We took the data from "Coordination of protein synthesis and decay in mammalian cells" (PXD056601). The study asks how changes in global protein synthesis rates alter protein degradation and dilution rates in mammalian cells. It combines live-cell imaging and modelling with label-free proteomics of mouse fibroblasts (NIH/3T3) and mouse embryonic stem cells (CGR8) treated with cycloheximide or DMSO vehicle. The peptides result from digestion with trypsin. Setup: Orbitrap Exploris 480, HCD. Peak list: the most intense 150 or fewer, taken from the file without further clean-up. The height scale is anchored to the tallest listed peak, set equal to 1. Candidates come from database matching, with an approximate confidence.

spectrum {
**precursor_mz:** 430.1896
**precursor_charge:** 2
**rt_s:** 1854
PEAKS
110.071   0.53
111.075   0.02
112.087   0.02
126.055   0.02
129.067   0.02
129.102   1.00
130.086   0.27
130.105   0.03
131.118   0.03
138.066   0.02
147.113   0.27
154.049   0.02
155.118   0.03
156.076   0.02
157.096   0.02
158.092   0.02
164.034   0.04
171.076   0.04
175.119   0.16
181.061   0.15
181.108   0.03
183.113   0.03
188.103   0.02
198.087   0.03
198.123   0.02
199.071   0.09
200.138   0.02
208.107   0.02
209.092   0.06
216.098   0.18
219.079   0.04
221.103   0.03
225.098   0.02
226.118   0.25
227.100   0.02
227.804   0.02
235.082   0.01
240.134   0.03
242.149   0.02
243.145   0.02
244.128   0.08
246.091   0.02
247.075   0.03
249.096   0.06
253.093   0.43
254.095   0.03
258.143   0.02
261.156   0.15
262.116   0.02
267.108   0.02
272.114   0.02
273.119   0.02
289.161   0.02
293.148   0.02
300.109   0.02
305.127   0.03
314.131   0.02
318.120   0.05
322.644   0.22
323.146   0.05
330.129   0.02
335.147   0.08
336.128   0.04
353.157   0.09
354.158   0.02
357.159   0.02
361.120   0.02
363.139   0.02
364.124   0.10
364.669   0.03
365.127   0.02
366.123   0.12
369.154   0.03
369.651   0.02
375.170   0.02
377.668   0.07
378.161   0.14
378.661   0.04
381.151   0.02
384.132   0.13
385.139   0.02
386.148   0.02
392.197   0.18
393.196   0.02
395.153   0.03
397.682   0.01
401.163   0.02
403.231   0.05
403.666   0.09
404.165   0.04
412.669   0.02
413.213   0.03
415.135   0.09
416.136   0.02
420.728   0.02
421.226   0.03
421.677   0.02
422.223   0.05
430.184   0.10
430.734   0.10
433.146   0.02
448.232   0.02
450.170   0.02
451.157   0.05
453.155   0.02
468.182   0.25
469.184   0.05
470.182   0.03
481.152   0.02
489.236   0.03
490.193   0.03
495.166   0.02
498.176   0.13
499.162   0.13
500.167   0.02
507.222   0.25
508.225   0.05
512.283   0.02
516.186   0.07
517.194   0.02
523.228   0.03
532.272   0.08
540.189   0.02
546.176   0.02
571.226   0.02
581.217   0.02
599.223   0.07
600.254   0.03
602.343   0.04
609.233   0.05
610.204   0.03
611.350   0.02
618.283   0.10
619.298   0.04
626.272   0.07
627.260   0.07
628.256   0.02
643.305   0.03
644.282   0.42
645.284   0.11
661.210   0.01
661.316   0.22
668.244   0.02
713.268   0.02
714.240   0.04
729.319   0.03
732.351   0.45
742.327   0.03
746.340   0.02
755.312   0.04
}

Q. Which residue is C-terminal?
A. Lysine [K].

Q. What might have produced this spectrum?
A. SQHDMNK - firm

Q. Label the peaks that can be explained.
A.
immonium H 110.071
immonium H+i 111.075
y1-H2O 129.102
y1-NH3 130.086
y1-H2O+i 130.105
y1 147.113
a2 188.103
b2-H2O 198.087
b2-NH3 199.071
b2 216.098
int(DM-CO) 219.079
int(HD-CO) 225.098
y2-H2O 243.145
y2-NH3 244.128
int(MN) 246.091
int(DM) 247.075
int(HD) 253.093
int(HD)+i 254.095
y2 261.156
y5-NH3²⁺ 314.131
y5²⁺ 322.644
y5²⁺+i 323.146
b3-H2O 335.147
b3-NH3 336.128
b3 353.157
b3+i 354.158
int(DMN) 361.120
y3-NH3 375.170
y6-H2O²⁺ 377.668
y6-NH3²⁺ 378.161
y6-NH3²⁺+i 378.661
int(QHD) 381.151
int(HDM) 384.132
int(HDM)+i 385.139
y3 392.197
precursor-NH3²⁺ 421.677
b4-H2O 450.170
b4-NH3 451.157
b4 468.182
b4+i 469.184
y4-NH3 490.193
int(HDMN) 498.176
y4 507.222
y4+i 508.225
a5 571.226
b5-H2O 581.217
b5 599.223
y5-H2O 626.272
y5-NH3 627.260
y5 644.282
y5+i 645.284
b6 713.268
y6-NH3 755.312

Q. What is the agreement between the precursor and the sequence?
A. Compared with the calculated m/z (430.1900), the error amounts to -0.9 ppm.